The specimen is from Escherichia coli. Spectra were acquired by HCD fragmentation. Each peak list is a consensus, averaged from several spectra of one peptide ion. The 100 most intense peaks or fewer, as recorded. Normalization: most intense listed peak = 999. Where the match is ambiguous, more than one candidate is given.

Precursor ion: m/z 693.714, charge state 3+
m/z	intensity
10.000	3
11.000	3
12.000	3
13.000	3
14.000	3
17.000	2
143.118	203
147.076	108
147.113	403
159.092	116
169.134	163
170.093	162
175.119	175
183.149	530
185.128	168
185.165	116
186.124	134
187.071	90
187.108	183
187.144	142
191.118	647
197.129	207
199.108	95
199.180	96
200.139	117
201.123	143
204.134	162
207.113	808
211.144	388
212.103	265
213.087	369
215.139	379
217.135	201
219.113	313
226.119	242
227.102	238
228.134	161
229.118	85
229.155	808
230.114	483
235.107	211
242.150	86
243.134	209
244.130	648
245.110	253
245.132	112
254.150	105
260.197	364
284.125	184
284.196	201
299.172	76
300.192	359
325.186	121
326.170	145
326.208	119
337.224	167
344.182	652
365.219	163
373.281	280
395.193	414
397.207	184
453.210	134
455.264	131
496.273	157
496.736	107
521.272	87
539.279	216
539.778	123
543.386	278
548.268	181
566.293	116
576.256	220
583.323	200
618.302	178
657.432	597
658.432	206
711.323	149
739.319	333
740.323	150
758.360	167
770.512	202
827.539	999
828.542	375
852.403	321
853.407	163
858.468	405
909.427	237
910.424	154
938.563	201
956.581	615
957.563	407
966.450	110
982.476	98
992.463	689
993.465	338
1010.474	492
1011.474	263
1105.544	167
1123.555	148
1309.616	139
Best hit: SFFGHYLGTLEGLNGLILK - 99%
Modified residues: none
Calculated mass: 2078.1201 Da
Bond coverage: 14 of 18
Peaks accounted for: 147.113 -> y1, 260.197 -> y2, 373.281 -> y3, 187.144 -> y3++, 543.386 -> y5, 657.432 -> y6, 770.512 -> y7, 827.539 -> y8, 956.581 -> y9, 235.107 -> b2, 576.256 -> b5, 739.319 -> b6, 852.403 -> b7, 909.427 -> b8, 1010.474 -> b9, 1123.555 -> b10, 1309.616 -> b12, 938.563 -> y9-H2O, 992.463 -> b9-H2O, 496.736 -> b9-H2O++, 1105.544 -> b10-H2O, 207.113 -> a2, 548.268 -> a5, 711.323 -> a6, 982.476 -> a9, 284.196 -> internal GLI, 326.170 -> internal TLE-H2O, 344.182 -> internal TLE, 658.432 -> y6 M+1, 740.323 -> b6 M+1, 828.542 -> y8 M+1, 853.407 -> b7 M+1, 910.424 -> b8 M+1, 993.465 -> b9-H2O M+1, 1011.474 -> b9 M+1